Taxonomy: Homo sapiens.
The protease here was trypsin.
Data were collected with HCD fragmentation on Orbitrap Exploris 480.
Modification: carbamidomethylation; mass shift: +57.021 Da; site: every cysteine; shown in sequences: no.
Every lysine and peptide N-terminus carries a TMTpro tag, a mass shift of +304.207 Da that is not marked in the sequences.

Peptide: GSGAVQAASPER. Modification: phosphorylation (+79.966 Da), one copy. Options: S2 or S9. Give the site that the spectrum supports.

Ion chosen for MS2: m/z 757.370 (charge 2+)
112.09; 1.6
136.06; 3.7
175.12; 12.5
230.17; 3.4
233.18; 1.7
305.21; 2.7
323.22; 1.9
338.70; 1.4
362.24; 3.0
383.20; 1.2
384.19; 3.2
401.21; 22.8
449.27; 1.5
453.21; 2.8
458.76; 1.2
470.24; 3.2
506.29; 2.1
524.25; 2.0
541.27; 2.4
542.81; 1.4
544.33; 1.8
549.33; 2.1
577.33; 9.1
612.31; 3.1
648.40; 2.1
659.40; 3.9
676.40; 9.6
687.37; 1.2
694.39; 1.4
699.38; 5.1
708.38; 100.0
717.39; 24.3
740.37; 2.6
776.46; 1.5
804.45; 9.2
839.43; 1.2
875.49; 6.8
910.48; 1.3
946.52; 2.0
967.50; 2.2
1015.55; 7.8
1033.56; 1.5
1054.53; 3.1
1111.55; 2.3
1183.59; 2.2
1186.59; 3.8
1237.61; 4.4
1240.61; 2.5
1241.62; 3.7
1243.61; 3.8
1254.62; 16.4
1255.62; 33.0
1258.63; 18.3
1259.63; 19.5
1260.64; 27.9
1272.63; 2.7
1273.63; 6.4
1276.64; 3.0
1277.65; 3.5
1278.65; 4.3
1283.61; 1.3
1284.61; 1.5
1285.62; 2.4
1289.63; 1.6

The site turns out to be S9: GSGAVQAAS(+79.97)PER. Localization to S9 is in line with b4 at 577.33, b5 at 676.40 and b6 at 804.45; localization to S2 is not.

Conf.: secure, 99%
Peak labels:
* 708.38 = p-H3PO4++
* 401.21 = y3
* 175.12 = y1
* 676.40 = b5
* 804.45 = b6
* 577.33 = b4
* 1015.55 = b9-H3PO4
* 875.49 = b7
* 384.19 = y3-NH3
* 470.24 = y4-H3PO4
* 1054.53 = y11-H3PO4
* 612.31 = y6-H3PO4
* 362.24 = b1
* 305.21 = whole tag
* 740.37 = y7-H3PO4
* 541.27 = y5-H3PO4
* 967.50 = y10-H3PO4
* 549.33 = a4
* 648.40 = a5
* 506.29 = b3
* 946.52 = b8
* 112.09 = imm. R-NH3
* 449.27 = b2
* 776.46 = a6
* 910.48 = y9-H3PO4
* 839.43 = y8-H3PO4
* 383.20 = y3-H2O